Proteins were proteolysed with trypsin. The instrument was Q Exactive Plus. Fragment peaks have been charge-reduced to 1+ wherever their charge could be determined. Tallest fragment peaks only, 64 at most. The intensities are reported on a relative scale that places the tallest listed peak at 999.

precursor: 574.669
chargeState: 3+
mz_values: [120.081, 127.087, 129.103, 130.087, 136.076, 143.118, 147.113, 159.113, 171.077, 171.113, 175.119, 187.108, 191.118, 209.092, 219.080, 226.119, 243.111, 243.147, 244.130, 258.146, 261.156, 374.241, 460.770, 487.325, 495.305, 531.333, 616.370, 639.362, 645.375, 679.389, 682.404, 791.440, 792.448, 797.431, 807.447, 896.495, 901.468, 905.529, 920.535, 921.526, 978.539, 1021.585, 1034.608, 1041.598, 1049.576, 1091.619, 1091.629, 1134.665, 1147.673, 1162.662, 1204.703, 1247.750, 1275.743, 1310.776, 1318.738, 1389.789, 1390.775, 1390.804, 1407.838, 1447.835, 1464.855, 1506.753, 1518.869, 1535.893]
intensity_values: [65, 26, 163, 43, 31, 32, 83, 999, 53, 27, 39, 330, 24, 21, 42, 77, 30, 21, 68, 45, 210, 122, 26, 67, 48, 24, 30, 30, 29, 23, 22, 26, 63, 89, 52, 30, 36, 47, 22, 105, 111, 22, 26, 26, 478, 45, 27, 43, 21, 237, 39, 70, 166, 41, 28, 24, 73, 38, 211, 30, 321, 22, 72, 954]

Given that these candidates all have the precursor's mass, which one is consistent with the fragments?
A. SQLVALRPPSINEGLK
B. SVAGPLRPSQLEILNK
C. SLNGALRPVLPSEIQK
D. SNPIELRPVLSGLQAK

B
Number of matched b and y ions: 2 for A, 12 for B, 3 for C and 2 for D.

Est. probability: 99%
Annotated peaks: a2 at 159.113, y14 at 1535.893, b2 at 187.108, y13 at 1464.855, y12 at 1407.838, y2 at 261.156, y1-H2O at 129.103, y3 at 374.241, y1 at 147.113, int. AGP at 226.119, y14-NH3 at 1518.869, y2-NH3 at 244.130, y4 at 487.325, b3 at 258.146, y1-NH3 at 130.087, y11 at 1310.776, y12-NH3 at 1390.804, int. VA-CO at 143.118, y13-NH3 at 1447.835, y5 at 616.370, int. VA at 171.113, y9 at 1041.598, int. PLRPSQ at 679.389, y2-H2O at 243.147